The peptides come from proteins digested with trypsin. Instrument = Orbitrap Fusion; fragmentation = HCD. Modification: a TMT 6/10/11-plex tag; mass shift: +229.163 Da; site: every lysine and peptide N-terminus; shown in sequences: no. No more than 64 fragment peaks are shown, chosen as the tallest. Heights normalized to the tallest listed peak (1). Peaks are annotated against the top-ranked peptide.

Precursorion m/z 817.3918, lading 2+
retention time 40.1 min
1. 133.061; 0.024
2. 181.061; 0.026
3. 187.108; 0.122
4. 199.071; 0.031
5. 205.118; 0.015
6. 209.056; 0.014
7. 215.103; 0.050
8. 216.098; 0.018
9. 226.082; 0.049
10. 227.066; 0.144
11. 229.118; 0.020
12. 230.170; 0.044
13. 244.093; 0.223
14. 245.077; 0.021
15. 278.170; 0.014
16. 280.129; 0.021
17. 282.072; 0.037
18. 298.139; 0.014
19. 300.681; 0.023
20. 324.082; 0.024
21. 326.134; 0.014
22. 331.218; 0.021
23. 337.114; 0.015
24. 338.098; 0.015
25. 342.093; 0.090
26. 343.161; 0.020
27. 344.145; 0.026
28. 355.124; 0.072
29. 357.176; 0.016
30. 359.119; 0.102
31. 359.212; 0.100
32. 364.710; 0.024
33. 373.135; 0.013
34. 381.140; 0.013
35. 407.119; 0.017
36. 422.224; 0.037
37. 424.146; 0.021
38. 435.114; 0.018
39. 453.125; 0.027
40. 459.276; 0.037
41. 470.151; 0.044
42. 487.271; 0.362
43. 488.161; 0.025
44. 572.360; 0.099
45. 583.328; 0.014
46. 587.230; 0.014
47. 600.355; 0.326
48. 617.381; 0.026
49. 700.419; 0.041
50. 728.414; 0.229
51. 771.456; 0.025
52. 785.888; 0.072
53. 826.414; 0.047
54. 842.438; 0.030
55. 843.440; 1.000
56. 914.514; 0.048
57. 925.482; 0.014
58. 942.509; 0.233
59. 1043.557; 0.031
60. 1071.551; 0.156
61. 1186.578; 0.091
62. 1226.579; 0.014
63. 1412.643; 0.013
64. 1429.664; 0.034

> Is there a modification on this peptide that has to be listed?
No modification to report.

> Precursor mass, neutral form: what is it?
Result 1632.769 Da; calc: (m/z − 1.00728) × 2.

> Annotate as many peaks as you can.
y(2) 205.118; b(1) 359.212; b(2) 487.271; b(3) 600.355; b(4) 728.414; b(5) 843.440; b(6) 942.509; b(7) 1071.551; b(8) 1186.578; b(10) 1429.664; y(2)-H2O 187.108; b(3)-NH3 583.328; b(5)-NH3 826.414; b(6)-NH3 925.482; b(10)-NH3 1412.643; a(1) 331.218; a(2) 459.276; a(3) 572.360; a(4) 700.419; a(6) 914.514; a(7) 1043.557; internal DV 215.103; internal QD-CO 216.098; internal ED-H2O 227.066; internal VE 229.118; internal QD 244.093; internal ED 245.077; internal DVE-H2O 326.134; internal QDV 343.161; internal DVE 344.145; internal EDQ-H2O 355.124; internal IQD 357.176; internal DQD 359.119; internal EDQ 373.135; internal EDQD 488.161; cleaved tag 230.170

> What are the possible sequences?
EQIQDVEDQDVS (confident, 99%)

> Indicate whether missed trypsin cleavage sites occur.
No, none.

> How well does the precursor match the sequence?
Calculated m/z 817.3914 implies an error of +0.5 ppm.